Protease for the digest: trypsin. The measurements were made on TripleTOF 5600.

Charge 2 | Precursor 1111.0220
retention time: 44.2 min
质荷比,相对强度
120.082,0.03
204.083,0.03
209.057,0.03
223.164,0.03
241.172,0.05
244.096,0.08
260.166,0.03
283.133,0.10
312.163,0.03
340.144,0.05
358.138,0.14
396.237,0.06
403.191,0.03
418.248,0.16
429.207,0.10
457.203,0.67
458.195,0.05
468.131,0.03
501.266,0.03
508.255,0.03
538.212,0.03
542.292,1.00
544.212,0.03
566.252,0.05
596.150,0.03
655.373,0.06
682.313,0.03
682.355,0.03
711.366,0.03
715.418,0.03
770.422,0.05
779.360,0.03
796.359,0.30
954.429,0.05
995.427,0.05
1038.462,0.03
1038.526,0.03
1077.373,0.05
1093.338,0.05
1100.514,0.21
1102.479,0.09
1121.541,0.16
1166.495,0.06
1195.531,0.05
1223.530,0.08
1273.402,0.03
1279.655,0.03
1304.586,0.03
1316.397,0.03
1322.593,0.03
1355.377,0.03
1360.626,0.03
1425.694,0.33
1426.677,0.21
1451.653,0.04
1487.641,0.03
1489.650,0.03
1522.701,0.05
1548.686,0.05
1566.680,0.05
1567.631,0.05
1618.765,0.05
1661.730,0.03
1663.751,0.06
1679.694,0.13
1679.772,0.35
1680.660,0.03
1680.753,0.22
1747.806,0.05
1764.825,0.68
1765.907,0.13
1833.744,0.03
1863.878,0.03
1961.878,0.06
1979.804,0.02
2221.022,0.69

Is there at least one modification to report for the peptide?
No modification to report.

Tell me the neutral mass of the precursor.
(m/z − 1.00728) × 2 = 2220.029 Da.

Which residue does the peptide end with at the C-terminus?
Glutamine [Q].

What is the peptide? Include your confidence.
DQNVPQNPEVSNEDLPGQLQ (prob. 99%)

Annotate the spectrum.
542.292 (y_5), 2221.022 (prec), 1764.825 (y_16), 457.203 (b_4), 1679.772 (b_15), 1425.694 (y_13), 796.359 (b_7), 1100.514 (y_10), 1121.541 (b_10), 358.138 (b_3), 429.207 (a_4), 244.096 (b_2), 655.373 (y_6), 1961.878 (b_18), 566.252 (int(PQNPE)), 1522.701 (y_14-NH3), 1548.686 (b_14-H2O), 1566.680 (b_14), 1747.806 (y_16-NH3), 1451.653 (b_13), 1661.730 (b_15-H2O), 682.313 (b_6), 1304.586 (b_12-H2O), 1322.593 (b_12), 1863.878 (y_17)